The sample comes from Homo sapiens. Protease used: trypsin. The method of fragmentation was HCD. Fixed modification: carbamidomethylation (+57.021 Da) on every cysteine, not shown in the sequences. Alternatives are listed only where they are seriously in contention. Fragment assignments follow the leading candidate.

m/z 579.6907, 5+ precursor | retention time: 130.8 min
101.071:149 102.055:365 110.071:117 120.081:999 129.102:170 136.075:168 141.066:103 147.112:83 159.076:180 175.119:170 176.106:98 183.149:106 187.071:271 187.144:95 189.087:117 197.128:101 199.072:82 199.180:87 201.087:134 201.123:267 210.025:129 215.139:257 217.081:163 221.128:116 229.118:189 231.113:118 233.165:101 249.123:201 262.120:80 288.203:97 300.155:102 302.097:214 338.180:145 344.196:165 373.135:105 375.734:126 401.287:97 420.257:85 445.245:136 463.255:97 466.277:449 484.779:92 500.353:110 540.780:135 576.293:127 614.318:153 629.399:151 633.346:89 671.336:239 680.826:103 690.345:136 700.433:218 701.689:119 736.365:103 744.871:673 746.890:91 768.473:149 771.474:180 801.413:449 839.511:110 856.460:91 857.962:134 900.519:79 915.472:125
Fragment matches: 147.112 is y1 +K; 466.277 is y3 +YR; 856.460 is y6 +FKD; 540.780 is y8++ +SH; 614.318 is y9++ +F; 671.336 is y10++ +N; 744.871 is y11++ +F; 801.413 is y12++ +L; 857.962 is y13++ +I; 915.472 is y14++ +D; 249.123 is b2 +FT; 463.255 is b4 +LT; 129.102 is y1-H2O; 736.365 is y11-NH3++; 231.113 is b2-H2O; 344.196 is b3-H2O; 445.245 is b4-H2O; 221.128 is a2; 159.076 is internal-AD-CO; 187.071 is internal-AD; 187.144 is internal-TL-CO; 189.087 is internal-SE-CO; 197.128 is internal-TL-H2O; 199.072 is internal-SE-H2O; 201.087 is internal-EA; 201.123 is internal-DI-CO; 215.139 is internal-TL; 217.081 is internal-SE; 229.118 is internal-DI; 262.120 is internal-FN; 300.155 is internal-ADI; 302.097 is internal-DAD; 373.135 is internal-ADAD; 101.071 is imm(Q); 102.055 is imm(E); 110.071 is imm(H); 120.081 is imm(F); 136.075 is imm(Y)
Shortlist:
1) FTLTQSEADADILFNFSHFKDYRK selected as M+1, probable, 90%
PTMs: none
Molecular formula: C133H193N33O40
Calculated mass: 2892.4083 Da
Backbone bonds with an ion: 12 of 23
Protein: Tubulin--tyrosine ligase-like protein 12 (TTLL12, Q14166)
Residues: 323-346
Organism: Homo sapiens
Observed mass: 2893.417 Da (M+1 peak)
Residues the ladder does not order: F1-T2, L3-T4, Q5-A10, S17-H18, F19-D21, Y22-R23